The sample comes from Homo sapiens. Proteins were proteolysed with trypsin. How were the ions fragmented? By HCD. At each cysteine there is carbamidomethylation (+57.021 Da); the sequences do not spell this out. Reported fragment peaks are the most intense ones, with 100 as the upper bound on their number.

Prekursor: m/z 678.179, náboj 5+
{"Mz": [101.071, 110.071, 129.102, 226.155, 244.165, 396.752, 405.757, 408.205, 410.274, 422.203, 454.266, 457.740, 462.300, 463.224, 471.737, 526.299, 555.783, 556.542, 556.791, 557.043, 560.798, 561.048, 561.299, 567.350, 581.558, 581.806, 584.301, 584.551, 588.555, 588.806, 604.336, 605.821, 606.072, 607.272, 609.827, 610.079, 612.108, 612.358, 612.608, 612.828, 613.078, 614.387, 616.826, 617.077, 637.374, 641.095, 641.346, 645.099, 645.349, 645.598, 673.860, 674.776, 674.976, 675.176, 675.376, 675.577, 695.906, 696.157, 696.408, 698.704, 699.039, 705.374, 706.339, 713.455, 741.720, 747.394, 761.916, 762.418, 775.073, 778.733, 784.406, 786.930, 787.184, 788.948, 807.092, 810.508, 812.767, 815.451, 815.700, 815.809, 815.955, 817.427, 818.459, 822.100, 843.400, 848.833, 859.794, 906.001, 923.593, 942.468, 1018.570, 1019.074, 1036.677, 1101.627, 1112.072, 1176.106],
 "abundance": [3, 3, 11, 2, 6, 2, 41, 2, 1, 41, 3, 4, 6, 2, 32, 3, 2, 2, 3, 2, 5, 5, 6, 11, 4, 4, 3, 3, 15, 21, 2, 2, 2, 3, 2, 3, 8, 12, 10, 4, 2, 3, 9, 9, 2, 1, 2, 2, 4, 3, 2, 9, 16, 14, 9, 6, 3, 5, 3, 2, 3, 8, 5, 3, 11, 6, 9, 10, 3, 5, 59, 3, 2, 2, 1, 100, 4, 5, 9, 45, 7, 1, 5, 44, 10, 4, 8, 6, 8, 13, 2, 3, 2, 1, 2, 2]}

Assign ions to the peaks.
y7+ (810.508), b21+++ (784.406), y22+++ (815.809), b22+++ (822.100), b7++ (422.203), y7++ (405.757), b8++ (471.737), prec-NH3^5 iso1 (674.976), prec-NH3^5 iso2 (675.176), b8+ (942.468), y1-H2O+ (129.102), internal PVEKL (567.350), b20+++ (741.720), b7+ (843.400), prec-NH3^5 iso3 (675.376), prec-NH3^5 (674.776), b23+++ (859.794), y8+ (923.593), y8++ (462.300), y2+ (244.165), y16++ (906.001), b6+ (706.339), y23+++ (848.833), immonium H (110.071), b14+++ (526.299), y6+ (713.455), y18++ iso1 (1019.074), internal PVEK (454.266), b5+ (607.272), b19+++ iso1 (699.039), y5+ (614.387), immonium Q (101.071), y16+++ (604.336), y9+ (1036.677), b21++ (1176.106), b19+++ (698.704), y2-H2O+ (226.155), b10++ (555.783), y18++ (1018.570), b20++ (1112.072), b8-NH3++ (463.224), y7-H2O++ (396.752), b14++ (788.948), internal PALK (410.274)

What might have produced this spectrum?
KGYEEVHVPALKPKPFGSEEQLLPVEKLPK
Confidence: secure, 99%

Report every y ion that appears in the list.
y2, y5, y6, y7, y8, y9, y16, y18, y22 and y23.

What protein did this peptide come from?
U5 small nuclear ribonucleoprotein 200 kDa helicase (SNRNP200, O75643), residues 440 to 469.

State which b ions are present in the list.
b5, b6, b7, b8, b10, b14, b19, b20, b21, b22 and b23.